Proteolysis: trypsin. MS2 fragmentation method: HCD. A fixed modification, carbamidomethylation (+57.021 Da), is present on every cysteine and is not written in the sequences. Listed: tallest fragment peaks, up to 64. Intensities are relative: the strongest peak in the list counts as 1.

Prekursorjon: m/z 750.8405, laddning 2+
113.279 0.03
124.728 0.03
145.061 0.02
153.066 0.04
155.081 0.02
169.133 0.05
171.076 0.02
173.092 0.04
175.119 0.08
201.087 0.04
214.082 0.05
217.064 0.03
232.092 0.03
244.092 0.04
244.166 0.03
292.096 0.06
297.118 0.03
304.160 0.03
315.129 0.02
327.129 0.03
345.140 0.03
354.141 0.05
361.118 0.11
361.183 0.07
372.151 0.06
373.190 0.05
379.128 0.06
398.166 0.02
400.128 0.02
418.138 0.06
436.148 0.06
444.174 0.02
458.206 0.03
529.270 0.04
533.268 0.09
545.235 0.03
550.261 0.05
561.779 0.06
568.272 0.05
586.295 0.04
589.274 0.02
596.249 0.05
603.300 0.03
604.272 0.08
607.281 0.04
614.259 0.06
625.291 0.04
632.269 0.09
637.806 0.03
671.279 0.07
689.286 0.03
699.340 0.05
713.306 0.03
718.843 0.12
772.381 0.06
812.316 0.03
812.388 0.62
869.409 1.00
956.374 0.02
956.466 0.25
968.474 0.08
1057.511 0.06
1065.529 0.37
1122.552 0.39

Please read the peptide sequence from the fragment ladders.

Precursor neutral mass is 1499.666 Da (m/z 750.8405, charge state 2+).

Reading from the C-terminal end, the y series starts at water plus a proton (19.018):
y1 175.119: +156.101 = R
y2 304.160: +129.041 = E
y3 361.183: +57.023 = G
y5 529.270: +168.087 = a mass that would fit A + P
y6 586.295: +57.025 = G
y7 699.340: +113.045 = P(+15.99)
y8 812.388: +113.048 = P(+15.99)
y9 869.409: +57.021 = G
y10 968.474: +99.065 = V
y11 1065.529: +97.055 = P
y12 1122.552: +57.023 = G
Remainder from the last y ion to MH+: 378.12 = an unassigned stretch

b series | from N-terminus | start H+ (1.007):
b2 145.061: +144.054 = a mass that would fit G + S
b3 232.092: +87.031 = S
b4 379.128: +147.036 = M(+15.99)
b5 436.148: +57.020 = G
b7 632.269: +196.121 = a mass that would fit P + V
b8 689.286: +57.017 = G

Putting the steps together: {144.054}SM(+15.99)GPVGP(+15.99)P(+15.99)G{168.087}GER. This is not a full sequence.

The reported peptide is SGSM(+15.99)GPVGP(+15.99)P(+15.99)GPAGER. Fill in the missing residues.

The gap of 144.054 is SG, calculated 144.053.
The gap of 168.087 is PA, calculated 168.090.
Calculated mass 1499.667 Da; observed 1499.666 Da.

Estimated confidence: 0.90
Peaks accounted for:
ion	m/z
y1	175.119
y2	304.160
y3	361.183
y5	529.270
y6	586.295
y7	699.340
y8	812.388
y9	869.409
y10	968.474
y11	1065.529
y11(2+)	533.268
y12	1122.552
y12(2+)	561.779
b2	145.061
b3	232.092
b4	379.128
b5	436.148
b7	632.269
b8	689.286
b3-18	214.082
b4-64	315.129
b4-18	361.118
b5-64	372.151
b5-18	418.138
b7-64	568.272
b7-18	614.259
b8-64	625.291
b8-18	671.279
a7	604.272
prec-64(2+)	718.843
int GP	155.081
int GP(+15.99)	171.076
int GSM(+15.99)	292.096